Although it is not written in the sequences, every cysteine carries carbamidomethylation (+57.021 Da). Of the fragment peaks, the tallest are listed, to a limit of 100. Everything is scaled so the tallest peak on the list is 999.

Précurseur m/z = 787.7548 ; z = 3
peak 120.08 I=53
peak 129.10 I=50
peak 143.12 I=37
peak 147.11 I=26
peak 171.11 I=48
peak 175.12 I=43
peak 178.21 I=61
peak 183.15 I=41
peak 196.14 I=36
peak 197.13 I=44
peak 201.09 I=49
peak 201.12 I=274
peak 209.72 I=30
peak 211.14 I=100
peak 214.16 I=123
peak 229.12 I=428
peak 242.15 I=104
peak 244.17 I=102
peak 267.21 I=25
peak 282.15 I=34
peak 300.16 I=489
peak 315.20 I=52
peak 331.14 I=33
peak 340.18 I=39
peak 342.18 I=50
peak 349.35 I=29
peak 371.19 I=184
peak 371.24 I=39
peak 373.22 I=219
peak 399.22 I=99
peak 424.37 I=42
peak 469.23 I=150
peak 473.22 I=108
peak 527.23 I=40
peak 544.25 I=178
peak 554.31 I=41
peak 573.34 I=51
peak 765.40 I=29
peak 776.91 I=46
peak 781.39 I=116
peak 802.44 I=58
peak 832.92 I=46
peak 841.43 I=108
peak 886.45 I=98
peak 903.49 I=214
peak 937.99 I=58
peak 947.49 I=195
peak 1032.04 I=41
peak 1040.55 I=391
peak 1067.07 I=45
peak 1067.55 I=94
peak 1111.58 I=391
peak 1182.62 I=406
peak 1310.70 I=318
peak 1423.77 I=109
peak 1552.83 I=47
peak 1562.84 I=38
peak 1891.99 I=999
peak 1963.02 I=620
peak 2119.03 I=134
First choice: VEAVAPLEELQAAHTTQSIPTR - 99%
Formula: C102H169N29O35; Calculated mass: 2360.2336 Da; Mass error: +3.8 ppm; Source protein: Atypical kinase COQ8B, mitochondrial-like (LOC113500061, A0A7E5W7P9); Taxon: Trichoplusia ni
Fragment ions:
- 175.12: y1
- 373.22: y3
- 573.34: y5
- 802.44: y7
- 903.49: y8
- 1040.55: y9
- 1111.58: y10
- 1182.62: y11
- 1310.70: y12
- 1423.77: y13
- 1552.83: y14
- 776.91: y14^2
- 841.43: y15^2
- 1891.99: y17
- 1963.02: y18
- 1067.07: y20^2
- 229.12: b2
- 300.16: b3
- 399.22: b4
- 886.45: y8-17
- 832.92: y15-17^2
- 937.99: y17-17^2
- 282.15: b3-18
- 201.12: a2
- 143.12: AV-28 internal
- 171.11: AV internal
- 183.15: PL-28 internal
- 201.09: EA internal
- 211.14: PL internal
- 214.16: LQ-28 internal
- 242.15: LQ internal
- 340.18: PLE internal
- 371.19: ELQ internal
- 469.23: PLEE internal

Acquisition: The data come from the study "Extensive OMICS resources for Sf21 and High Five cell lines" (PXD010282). The study's record names Spodoptera frugiperda and Trichoplusia ni. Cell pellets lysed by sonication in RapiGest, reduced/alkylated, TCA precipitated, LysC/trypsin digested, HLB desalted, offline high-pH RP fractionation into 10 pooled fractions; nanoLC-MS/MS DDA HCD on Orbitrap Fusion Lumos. Digestion enzyme: trypsin. These are deconvoluted peaks, so an ion of higher charge, the precursor included, can appear at its 1+ m/z.